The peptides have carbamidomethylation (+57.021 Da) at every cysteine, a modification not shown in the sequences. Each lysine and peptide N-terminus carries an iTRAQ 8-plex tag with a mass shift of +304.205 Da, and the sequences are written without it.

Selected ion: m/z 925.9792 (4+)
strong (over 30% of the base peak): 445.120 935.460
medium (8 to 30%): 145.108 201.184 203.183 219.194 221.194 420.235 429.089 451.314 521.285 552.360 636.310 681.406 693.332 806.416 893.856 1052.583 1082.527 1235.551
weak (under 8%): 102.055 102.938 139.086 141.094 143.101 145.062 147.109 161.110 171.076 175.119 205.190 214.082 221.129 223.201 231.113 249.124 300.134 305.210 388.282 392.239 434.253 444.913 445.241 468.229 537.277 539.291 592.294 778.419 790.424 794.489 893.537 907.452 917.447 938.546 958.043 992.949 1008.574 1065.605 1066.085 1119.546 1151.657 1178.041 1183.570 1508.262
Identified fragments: y1 +K (451.314), y2 +T (552.360), y3 +E (681.406), y4 +L (794.489), y6 +GS (938.546), y7 +N (1052.583), y8 +V (1151.657), y11++ +TTK (893.537), y12++ +E (958.043), y13++ +T (1008.574), y14++ +N (1065.605), b1 +S (392.239), b2 +E (521.285), b6-NH3 (917.447), E immonium (102.055), cleaved tag (305.210)
Candidate peptides:
  SENGLEFTSSGSANTETTKVNGSLETK (prob. 90%)
Formula: C135[13C]21H258N41[15N]3O58
Calculated monoisotopic mass: 3699.9207 Da
Error: -8.9 ppm
Matched intensity: 18%
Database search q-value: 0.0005
From protein: Non-selective voltage-gated ion channel VDAC1 (Vdac1, Q9Z2L0)
Protein positions: 35-61

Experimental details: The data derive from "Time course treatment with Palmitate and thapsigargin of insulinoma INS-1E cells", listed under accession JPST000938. The specimen is from Rattus rattus. Conditions of this sample: material: INS-1E insulinoma cells; strain: INS-1E. Protease for the digest: trypsin. Acquired on LTQ Orbitrap Velos with HCD.